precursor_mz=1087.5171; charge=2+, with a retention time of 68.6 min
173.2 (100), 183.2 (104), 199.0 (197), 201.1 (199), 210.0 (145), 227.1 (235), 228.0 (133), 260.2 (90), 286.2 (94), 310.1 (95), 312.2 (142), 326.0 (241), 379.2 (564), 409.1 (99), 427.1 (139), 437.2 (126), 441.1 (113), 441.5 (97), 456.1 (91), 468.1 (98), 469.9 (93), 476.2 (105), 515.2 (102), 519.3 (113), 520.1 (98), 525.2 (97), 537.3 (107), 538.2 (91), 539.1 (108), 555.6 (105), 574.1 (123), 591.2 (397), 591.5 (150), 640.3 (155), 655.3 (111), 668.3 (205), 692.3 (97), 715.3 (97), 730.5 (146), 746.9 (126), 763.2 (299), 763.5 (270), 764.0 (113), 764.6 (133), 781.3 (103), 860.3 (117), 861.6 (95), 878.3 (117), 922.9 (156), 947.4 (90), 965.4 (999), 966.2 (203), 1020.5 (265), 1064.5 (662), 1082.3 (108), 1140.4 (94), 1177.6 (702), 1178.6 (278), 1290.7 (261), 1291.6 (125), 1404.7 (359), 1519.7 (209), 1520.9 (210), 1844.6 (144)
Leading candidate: EAEPEVDNLLVSDATPDGFR
Probability correct: 99%
Also possible: nothing close
Modifications: none | Molecular formula: C93H144N24O36 | Calculated mass: 2173.0175 Da | Error: +1.0 ppm | Explained intensity: 54% | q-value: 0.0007 | Order not fixed by the main ion series: E1-A2, E5-V6, D13-A14, P16-D17, G18-R20
Identified fragments:
173.2 100 a2
183.2 104 b2-H2O
199.0 197 none
201.1 199 b2
210.0 145 none
227.1 235 none
228.0 133 none
260.2 90 none
286.2 94 none
310.1 95 none
312.2 142 b3-H2O
326.0 241 none
379.2 564 y3
409.1 99 b4-H2O
427.1 139 b4
437.2 126 none
441.1 113 none
441.5 97 none
456.1 91 none
468.1 98 none
469.9 93 none
476.2 105 y4-H2O
515.2 102 none
519.3 113 none
520.1 98 none
525.2 97 none
537.3 107 none
538.2 91 none
539.1 108 none
555.6 105 none
574.1 123 none
591.2 397 y5
591.5 150 none
640.3 155 none
655.3 111 b6
668.3 205 none
692.3 97 y6
715.3 97 none
730.5 146 none
746.9 126 none
763.2 299 none
763.5 270 none
764.0 113 none
764.6 133 none
781.3 103 none
860.3 117 y8-H2O
861.6 95 none
878.3 117 y8
922.9 156 y17++
947.4 90 y9-H2O
965.4 999 y9
966.2 203 none
1020.5 265 none
1064.5 662 y10
1082.3 108 none
1140.4 94 none
1177.6 702 y11
1178.6 278 y11 isotope
1290.7 261 y12
1291.6 125 y12 isotope
1404.7 359 y13
1519.7 209 y14
1520.9 210 y14 isotope
1844.6 144 none

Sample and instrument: The protease here was trypsin. For these spectra the fragmentation method was HCD. Fragment masses are of low resolution, good to about 0.5 m/z.